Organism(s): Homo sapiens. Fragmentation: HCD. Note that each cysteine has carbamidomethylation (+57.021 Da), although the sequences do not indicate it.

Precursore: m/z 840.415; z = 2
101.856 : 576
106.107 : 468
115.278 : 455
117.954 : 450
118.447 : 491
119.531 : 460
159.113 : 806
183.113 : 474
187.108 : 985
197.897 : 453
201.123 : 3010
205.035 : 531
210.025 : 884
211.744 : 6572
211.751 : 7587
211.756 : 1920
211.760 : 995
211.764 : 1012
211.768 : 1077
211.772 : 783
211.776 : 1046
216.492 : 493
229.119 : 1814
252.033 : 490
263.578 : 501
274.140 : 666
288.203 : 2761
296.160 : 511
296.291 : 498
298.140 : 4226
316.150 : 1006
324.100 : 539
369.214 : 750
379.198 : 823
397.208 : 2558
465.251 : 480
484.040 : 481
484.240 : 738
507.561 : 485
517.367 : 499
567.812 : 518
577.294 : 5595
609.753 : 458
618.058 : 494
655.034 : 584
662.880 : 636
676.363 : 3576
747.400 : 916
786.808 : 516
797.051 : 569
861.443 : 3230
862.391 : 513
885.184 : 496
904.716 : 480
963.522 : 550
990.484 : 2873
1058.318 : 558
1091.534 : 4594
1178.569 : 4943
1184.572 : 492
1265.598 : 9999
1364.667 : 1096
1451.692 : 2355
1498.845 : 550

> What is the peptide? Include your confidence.
EVSVSSTENAVSSDLR
Confidence in the match: 0.99
Lower-ranked matches: none

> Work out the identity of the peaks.
288.203 [y2], 577.294 [y5], 676.363 [y6], 747.400 [y7], 861.443 [y8], 990.484 [y9], 1091.534 [y10], 1178.569 [y11], 1265.598 [y12], 1364.667 [y13], 1451.692 [y14], 229.119 [b2], 316.150 [b3], 298.140 [b3-H2O], 397.208 [b4-H2O], 484.240 [b5-H2O], 201.123 [a2], 159.113 [int VS-CO], 187.108 [int VS], 274.140 [int SVS]

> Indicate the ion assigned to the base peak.
The signal at m/z 1265.598 is annotated y12: the last 12 residues (SSTENAVSSDLR), charge 1+.